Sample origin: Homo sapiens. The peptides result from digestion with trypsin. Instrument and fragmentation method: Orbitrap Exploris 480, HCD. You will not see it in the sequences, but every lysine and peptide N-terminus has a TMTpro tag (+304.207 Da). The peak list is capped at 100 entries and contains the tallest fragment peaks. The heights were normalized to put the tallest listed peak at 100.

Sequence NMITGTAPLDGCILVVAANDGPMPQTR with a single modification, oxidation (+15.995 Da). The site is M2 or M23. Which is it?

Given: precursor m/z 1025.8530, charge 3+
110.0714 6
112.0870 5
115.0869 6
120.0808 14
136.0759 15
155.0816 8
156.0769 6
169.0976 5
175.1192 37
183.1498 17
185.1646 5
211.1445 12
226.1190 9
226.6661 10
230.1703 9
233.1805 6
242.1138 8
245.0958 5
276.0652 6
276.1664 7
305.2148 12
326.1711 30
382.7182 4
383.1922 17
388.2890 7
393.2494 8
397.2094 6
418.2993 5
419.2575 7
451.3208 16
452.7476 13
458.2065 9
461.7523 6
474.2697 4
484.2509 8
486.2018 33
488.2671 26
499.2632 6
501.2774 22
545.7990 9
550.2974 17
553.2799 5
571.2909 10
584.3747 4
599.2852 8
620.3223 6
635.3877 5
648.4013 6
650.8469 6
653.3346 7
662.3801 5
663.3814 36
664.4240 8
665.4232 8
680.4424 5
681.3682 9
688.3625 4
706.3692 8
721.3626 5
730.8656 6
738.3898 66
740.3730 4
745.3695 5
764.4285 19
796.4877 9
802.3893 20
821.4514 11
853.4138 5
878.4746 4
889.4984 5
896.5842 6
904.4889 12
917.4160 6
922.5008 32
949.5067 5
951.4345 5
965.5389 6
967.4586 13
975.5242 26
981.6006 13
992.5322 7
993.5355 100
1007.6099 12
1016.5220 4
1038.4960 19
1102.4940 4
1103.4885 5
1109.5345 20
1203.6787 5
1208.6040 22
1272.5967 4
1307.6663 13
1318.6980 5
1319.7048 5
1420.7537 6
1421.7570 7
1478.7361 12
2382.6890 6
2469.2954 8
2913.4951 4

The modification is on M23: NMITGTAPLDGCILVVAANDGPM[Oxidation]PQTR. With the modification on M23 there is a fit to b3 at 663.3814, b6 at 922.5008 and b7 at 993.5355; with it on M2 there is not.

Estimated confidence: confident
What each peak is:
m/z 112.0870: imm. R-NH3
m/z 175.1192: y1
m/z 276.0652: DGC internal
m/z 276.1664: y2
m/z 305.2148: whole tag
m/z 326.1711: PLD internal
m/z 383.1922: PLDG internal
m/z 397.2094: APLD internal
m/z 419.2575: b1
m/z 484.2509: y4-NH3
m/z 486.2018: PLDGC internal
m/z 501.2774: y4
m/z 550.2974: b2
m/z 599.2852: PLDGCI internal
m/z 635.3877: a3
m/z 663.3814: b3
m/z 681.3682: y6-CH4SO
m/z 738.3898: y7-CH4SO
m/z 745.3695: y6
m/z 764.4285: b4
m/z 802.3893: y7
m/z 821.4514: b5
m/z 853.4138: y8-CH4SO
m/z 904.4889: b6-H2O
m/z 917.4160: y8
m/z 922.5008: b6
m/z 965.5389: a7
m/z 967.4586: y9-CH4SO
m/z 975.5242: b7-H2O
m/z 993.5355: b7
m/z 1038.4960: y10-CH4SO
m/z 1102.4940: y10
m/z 1103.4885: y10 13C
m/z 1109.5345: y11-CH4SO
m/z 1203.6787: b9
m/z 1208.6040: y12-CH4SO
m/z 1272.5967: y12
m/z 1307.6663: y13-CH4SO
m/z 1318.6980: b10
m/z 1319.7048: b10 13C
m/z 1420.7537: y14-CH4SO
m/z 1421.7570: y14-CH4SO 13C
m/z 1478.7361: b12